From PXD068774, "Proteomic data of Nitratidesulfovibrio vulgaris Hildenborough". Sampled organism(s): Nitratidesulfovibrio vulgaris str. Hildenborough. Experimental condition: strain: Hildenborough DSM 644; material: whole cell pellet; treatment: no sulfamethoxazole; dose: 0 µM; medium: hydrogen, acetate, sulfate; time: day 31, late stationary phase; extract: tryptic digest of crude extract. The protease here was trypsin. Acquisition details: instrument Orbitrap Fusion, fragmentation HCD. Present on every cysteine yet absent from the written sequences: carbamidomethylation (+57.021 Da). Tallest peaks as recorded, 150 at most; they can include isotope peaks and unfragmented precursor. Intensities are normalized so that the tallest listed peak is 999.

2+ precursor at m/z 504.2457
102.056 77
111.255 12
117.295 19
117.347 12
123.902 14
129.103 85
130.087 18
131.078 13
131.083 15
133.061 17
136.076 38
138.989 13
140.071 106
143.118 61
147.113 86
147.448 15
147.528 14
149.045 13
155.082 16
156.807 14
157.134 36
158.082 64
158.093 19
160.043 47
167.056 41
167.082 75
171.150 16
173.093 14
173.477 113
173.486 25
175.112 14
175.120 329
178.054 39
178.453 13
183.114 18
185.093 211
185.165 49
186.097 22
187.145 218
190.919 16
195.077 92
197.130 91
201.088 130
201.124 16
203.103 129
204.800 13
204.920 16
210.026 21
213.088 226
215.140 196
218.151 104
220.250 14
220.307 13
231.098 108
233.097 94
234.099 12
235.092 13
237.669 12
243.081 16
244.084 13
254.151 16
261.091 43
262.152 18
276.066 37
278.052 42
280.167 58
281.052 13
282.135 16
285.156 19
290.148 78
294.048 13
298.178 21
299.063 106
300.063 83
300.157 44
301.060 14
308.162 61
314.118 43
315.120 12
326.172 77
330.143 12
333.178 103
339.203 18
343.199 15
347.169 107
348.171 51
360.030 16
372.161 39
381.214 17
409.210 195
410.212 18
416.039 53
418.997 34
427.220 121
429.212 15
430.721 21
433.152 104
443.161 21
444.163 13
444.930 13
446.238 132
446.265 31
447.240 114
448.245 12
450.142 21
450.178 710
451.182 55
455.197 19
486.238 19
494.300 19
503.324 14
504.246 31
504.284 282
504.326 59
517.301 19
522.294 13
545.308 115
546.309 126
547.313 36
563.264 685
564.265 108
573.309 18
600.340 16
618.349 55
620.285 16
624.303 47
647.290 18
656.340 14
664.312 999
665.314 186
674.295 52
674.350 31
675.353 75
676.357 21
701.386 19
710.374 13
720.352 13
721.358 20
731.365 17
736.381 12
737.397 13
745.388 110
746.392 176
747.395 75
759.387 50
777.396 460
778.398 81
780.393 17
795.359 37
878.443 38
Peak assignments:
102.056  a1
158.093  y1-NH3
175.120  y1
187.145  int TL-CO
197.130  int TL-H2O
203.103  a2
213.088  b2-H2O
215.140  int TL
231.098  b2
276.066  int CD
282.135  y4++
290.148  y2
326.172  b3-H2O
427.220  b4-H2O
430.721  y7-H2O++
433.152  y3-NH3
450.178  y3
451.182  y3 13C
504.246  p++
563.264  y4
564.265  y4 13C
647.290  y5-NH3
664.312  y5
665.314  y5 13C
759.387  y6-H2O
777.396  y6
778.398  y6 13C
878.443  y7
Best hit: ETLTICDR
Assignment confidence: firm
Next best: none found
Mods: only the fixed ones
Molecular formula: C40H70N12O16S
Monoisotopic mass: 1006.4753 Da
Precursor mass error: +1.5 ppm
Cleavages seen: 7 of 7
Observed mass: 1006.477 Da
Apparently also in the isolation window: INGVYGADAK [z=2] - y1 147.113, y2 218.151, b3 285.156, y3 333.178, y6 624.303, b7 675.353, y8 780.393